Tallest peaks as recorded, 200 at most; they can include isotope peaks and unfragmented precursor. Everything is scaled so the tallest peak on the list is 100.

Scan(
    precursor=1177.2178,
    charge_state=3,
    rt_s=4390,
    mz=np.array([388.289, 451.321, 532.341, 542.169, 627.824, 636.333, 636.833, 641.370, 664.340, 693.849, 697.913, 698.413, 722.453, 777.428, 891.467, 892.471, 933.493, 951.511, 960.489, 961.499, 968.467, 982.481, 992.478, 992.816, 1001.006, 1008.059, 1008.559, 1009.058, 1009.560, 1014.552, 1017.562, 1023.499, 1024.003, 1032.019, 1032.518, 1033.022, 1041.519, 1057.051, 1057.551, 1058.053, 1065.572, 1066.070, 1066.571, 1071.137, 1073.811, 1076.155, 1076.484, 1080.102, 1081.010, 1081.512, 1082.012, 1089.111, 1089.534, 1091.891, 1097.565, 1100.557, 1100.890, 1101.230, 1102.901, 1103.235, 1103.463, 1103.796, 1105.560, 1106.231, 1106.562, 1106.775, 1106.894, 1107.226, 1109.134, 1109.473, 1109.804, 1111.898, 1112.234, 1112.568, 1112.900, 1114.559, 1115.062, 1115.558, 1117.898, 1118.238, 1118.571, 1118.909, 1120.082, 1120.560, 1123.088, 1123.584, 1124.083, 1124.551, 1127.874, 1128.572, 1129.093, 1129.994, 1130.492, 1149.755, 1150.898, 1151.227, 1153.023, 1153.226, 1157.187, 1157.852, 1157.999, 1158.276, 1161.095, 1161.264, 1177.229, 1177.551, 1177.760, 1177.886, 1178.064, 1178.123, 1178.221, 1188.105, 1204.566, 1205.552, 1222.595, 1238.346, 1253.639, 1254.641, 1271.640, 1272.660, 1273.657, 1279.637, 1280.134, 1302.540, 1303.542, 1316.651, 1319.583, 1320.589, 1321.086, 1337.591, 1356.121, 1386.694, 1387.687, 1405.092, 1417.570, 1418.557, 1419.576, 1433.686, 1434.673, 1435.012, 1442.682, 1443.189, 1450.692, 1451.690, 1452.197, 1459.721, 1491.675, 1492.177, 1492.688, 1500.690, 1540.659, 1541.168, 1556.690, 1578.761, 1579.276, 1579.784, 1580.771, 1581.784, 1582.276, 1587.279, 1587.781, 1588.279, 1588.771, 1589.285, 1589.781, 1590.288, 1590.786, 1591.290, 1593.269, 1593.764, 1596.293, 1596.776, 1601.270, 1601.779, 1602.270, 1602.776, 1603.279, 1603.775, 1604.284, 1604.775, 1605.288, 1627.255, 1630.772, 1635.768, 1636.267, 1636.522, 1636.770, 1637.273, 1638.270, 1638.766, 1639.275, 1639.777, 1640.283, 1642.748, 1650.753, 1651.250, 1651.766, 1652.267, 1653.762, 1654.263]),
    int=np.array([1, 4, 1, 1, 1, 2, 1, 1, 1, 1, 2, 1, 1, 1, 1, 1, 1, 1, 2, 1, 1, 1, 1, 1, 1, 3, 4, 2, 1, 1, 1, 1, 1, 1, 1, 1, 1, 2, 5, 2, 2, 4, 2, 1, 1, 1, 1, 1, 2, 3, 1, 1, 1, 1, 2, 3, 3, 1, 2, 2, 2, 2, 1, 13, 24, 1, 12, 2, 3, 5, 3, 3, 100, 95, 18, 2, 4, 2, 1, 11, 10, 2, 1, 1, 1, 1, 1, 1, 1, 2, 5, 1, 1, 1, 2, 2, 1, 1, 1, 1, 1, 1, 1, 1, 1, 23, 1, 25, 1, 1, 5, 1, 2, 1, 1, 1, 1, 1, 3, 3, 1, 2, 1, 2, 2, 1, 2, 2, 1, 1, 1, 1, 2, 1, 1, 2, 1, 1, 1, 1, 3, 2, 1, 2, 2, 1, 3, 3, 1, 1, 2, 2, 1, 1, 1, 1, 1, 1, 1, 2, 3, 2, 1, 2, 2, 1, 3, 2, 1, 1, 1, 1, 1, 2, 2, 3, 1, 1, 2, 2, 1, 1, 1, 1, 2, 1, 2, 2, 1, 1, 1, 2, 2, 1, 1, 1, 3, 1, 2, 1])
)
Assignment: (tmtpro)-NNMINS(ph)EDDIK(tmtpro)T(ph)DQEYERDK(tmtpro) (prob. 0.90)
PTMs: a TMTpro tag on the N-terminus, phosphorylation on S6, a TMTpro tag on K11, phosphorylation on T12 and a TMTpro tag on K20; Monoisotopic mass: 3528.6303 Da; Explained intensity: 13%; Cleavages seen: 10 of 19; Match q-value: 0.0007; Protein match: Erythrocyte membrane protein pfemp3 (PF3D7_1133200, Q8II32); Residues: 677-696; Measured neutral mass: 3528.632 Da
Matched peaks: 451.321 (y1), 627.824 (y7-NH3++), 636.333 (y7++), 636.833 (y7++ isotope), 664.340 (b3), 693.849 (y8++), 722.453 (y3), 777.428 (b4), 891.467 (b5), 892.471 (b5 isotope), 951.511 (y10-H3PO4++), 960.489 (b6-H3PO4), 961.499 (b6-H3PO4 isotope), 1008.059 (y11-H3PO4++), 1008.559 (y11-H3PO4++ isotope), 1009.058 (y11-H3PO4++ 2nd isotope), 1009.560 (y11-H3PO4++ 3rd isotope), 1014.552 (y5), 1023.499 (b12-H3PO4++), 1024.003 (b12-H3PO4++ isotope), 1057.051 (y11++), 1057.551 (y11++ isotope), 1058.053 (y11++ 2nd isotope), 1065.572 (y12-H3PO4++), 1066.070 (y12-H3PO4++ isotope), 1066.571 (y12-H3PO4++ 2nd isotope), 1081.010 (b13-H3PO4++), 1081.512 (b13-H3PO4++ isotope), 1082.012 (b13-H3PO4++ 2nd isotope), 1089.534 (b7-H3PO4), 1105.560 (y12-H2O++), 1114.559 (y12++), 1115.062 (y12++ isotope), 1115.558 (y12++ 2nd isotope), 1123.088 (y13-H3PO4++), 1123.584 (y13-H3PO4++ isotope), 1124.083 (y13-H3PO4++ 2nd isotope), 1129.994 (b13++), 1130.492 (b13++ isotope), 1204.566 (b8-H3PO4), 1253.639 (y7-H2O), 1254.641 (y7-NH3), 1302.540 (b8), 1303.542 (b8 isotope), 1319.583 (b9-H3PO4), 1320.589 (b9-H3PO4 isotope), 1386.694 (y8), 1417.570 (b9)

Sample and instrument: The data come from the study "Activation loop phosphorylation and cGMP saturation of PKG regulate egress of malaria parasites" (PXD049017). Organism(s): Plasmodium falciparum 3D7. Recorded for this sample: strain: 3D7; material: schizonts; treatment: compound 2 for 2 h then washout for 15 min; extract: phosphopeptides (SMOAC TiO2 and Fe-NTA), high pH reversed-phase fraction; tmt mix: PKG-GFP control, pkg T695A and pkg T695E lines (rapamycin treated), 3 biological x 2 technical replicates; fraction: 4. Proteins were digested with trypsin. Mass spectrometer Orbitrap Eclipse, fragmentation CID.